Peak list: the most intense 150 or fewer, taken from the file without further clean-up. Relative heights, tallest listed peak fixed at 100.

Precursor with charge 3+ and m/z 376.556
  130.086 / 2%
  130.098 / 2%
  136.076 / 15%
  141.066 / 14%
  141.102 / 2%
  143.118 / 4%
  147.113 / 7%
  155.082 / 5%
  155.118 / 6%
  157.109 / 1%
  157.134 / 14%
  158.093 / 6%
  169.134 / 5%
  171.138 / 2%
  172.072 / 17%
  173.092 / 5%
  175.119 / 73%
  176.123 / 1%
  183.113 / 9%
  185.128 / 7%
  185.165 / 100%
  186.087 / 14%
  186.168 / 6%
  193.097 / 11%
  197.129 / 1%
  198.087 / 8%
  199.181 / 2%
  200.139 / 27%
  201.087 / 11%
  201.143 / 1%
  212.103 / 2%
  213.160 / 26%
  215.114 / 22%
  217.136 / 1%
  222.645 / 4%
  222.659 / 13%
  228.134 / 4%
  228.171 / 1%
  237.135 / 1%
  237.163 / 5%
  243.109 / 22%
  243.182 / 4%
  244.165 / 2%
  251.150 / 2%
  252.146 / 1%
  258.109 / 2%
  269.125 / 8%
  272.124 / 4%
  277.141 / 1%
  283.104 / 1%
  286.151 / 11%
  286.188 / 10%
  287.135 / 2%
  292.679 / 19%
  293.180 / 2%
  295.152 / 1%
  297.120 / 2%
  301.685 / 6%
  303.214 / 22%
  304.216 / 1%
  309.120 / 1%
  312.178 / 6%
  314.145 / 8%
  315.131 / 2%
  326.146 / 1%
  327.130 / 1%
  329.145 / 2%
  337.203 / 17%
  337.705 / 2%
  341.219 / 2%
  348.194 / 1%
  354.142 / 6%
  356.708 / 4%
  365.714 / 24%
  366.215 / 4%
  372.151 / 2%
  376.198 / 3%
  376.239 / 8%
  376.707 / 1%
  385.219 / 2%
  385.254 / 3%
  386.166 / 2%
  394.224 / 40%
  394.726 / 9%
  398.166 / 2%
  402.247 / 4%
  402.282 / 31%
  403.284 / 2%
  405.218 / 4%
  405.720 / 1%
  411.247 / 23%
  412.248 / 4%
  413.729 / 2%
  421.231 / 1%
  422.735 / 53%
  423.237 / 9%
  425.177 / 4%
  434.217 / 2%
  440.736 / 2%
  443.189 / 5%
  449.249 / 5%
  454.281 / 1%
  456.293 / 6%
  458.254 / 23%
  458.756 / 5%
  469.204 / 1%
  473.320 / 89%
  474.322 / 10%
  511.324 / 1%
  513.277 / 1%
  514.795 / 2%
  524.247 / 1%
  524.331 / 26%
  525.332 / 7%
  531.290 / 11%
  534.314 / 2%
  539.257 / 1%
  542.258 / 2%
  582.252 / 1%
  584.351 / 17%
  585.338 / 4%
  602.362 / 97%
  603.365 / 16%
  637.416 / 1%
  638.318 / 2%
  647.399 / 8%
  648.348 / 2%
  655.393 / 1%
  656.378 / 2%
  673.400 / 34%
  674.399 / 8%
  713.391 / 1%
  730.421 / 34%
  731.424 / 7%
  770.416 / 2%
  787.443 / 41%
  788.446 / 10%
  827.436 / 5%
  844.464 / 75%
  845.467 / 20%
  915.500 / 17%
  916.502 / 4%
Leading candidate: VLAGGGAEAVKR
Estimated confidence: near certain
Matched intensity: 75%
Backbone bonds with an ion: 11 of 11
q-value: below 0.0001
Source protein: methylcrotonoyl-CoA carboxylase (KK1_043445, A0A151QZ09)
Location: 51-62
Taxon: Cajanus cajan
Observed mass: 1126.646 Da
Annotation: a2 at 185.165, y5 at 602.362, y4 at 473.320, y9 at 844.464, y1 at 175.119, y9++ at 422.735, y8 at 787.443, y8++ at 394.224, y7 at 730.421, y6 at 673.400, y3 at 402.282, b2 at 213.160, y7++ at 365.714, y10++ at 458.254, internal-AGGG at 243.109, y2 at 303.214, y9 M+1 at 845.467, y5-H2O++ at 292.679, y5-H2O at 584.351, y6++ at 337.203, y10 at 915.500, internal-GGG at 172.072, y5 M+1 at 603.365, internal-LA-CO at 157.134, internal-AGG at 186.087, internal-AE at 201.087, y4 M+1 at 474.322, y8 M+1 at 788.446, y2-NH3 at 286.188, y8++ M+1 at 394.726, y9++ M+1 at 423.237, y6 M+1 at 674.399, y7 M+1 at 731.424, internal-LA at 185.128, y4-NH3 at 456.293, y5++ at 301.685, a2 M+1 at 186.168, y1-NH3 at 158.093, y4++ at 237.163, y10++ M+1 at 458.756, internal-AE-CO at 173.092, y9-NH3 at 827.436, y10-H2O++ at 449.249, y5-NH3 at 585.338, y7++ M+1 at 366.215, y10 M+1 at 916.502, y7-H2O++ at 356.708, internal-AEA at 272.124, y3-NH3 at 385.254, b4 at 341.219, internal-GAE at 258.109, y8-H2O++ at 385.219, y9-H2O++ at 413.729, y3 M+1 at 403.284, internal-GGAE at 315.131, internal-GAEA at 329.145, y6++ M+1 at 337.705, y8-NH3 at 770.416, y6-NH3 at 656.378, y5-H2O++ M+1 at 293.180, y11++ at 514.795, y6-H2O at 655.393, y1 M+1 at 176.123, internal-VK at 228.171, y1-H2O at 157.109, y7-NH3 at 713.391, y2 M+1 at 304.216

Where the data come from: The sample was sourced from Cajanus cajan. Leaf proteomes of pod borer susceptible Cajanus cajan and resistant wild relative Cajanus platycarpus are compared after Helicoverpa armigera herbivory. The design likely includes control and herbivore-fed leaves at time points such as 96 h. Digestion: trypsin. Analysis was carried out on Q Exactive HF.